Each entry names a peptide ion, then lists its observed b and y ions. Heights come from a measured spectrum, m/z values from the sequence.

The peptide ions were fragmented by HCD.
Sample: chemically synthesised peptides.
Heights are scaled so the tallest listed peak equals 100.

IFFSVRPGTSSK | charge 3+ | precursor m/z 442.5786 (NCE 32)
147.113 83 y1
234.145 62 y2
261.160 62 b2
321.177 12 y3
416.238 8 y8^2+
459.754 42 y9^2+
533.288 100 y10^2+
576.299 17 y6
606.822 29 y11^2+
732.400 12 y7
831.468 12 y8
918.500 50 y9
1065.569 8 y10

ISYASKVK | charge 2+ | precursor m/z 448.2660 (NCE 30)
147.113 6 y1
201.123 28 b2
246.181 4 y2
348.208 13 y6^2+
364.187 2 b3
374.276 5 y3
391.724 10 y7^2+
461.308 19 y4
532.345 35 y5
695.409 67 y6
749.419 1 b7
782.441 100 y7

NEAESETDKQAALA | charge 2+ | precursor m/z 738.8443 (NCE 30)
203.139 49 y2
244.093 100 b2
274.176 4 y3
315.130 48 b3
444.173 22 b4
531.205 6 b5
566.741 19 b10^2+
602.260 36 b11^2+
637.778 11 b12^2+
716.394 8 y7
817.441 13 y8
876.322 6 b8
946.484 7 y9
1004.417 6 b9
1033.516 18 y10
1132.475 13 b10
1162.559 11 y11
1203.512 16 b11
1233.596 20 y12
1274.550 40 b12

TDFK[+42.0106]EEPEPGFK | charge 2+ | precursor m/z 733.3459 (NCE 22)
147.113 8 y1
217.082 9 b2
294.181 2 y2
351.203 3 y3
364.150 10 b3
448.255 66 y4
534.256 41 b4
551.774 19 y9^2+
577.298 3 y5
625.309 100 y10^2+
663.298 29 b5
674.351 73 y6
682.822 3 y11^2+
792.341 36 b6
803.393 47 y7
889.394 2 b7
932.436 78 y8
1018.436 26 b8
1102.542 25 y9
1172.511 2 b10
1249.610 7 y10
1319.579 7 b11

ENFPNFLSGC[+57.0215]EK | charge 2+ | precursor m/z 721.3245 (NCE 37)
147.113 10 y1
244.093 98 b2
276.155 14 y2
391.161 5 b3
436.186 22 y3
493.208 49 y4
526.247 13 y9^2+
580.240 100 y5
693.324 54 y6
840.392 41 y7
954.435 34 y8
1051.488 63 y9
1198.556 5 y10

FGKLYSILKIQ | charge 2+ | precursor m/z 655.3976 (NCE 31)
147.076 68 y1
205.097 12 b2
260.160 51 y2
333.192 56 b3
388.255 47 y3
446.276 100 b4
501.340 37 y4
553.353 27 y9^2+
581.863 13 y10^2+
582.363 30 b10^2+
609.340 35 b5
614.424 14 y5
701.456 41 y6
809.456 23 b7
864.519 61 y7
922.540 31 b8
977.603 25 y8
1050.635 16 b9
1163.719 14 b10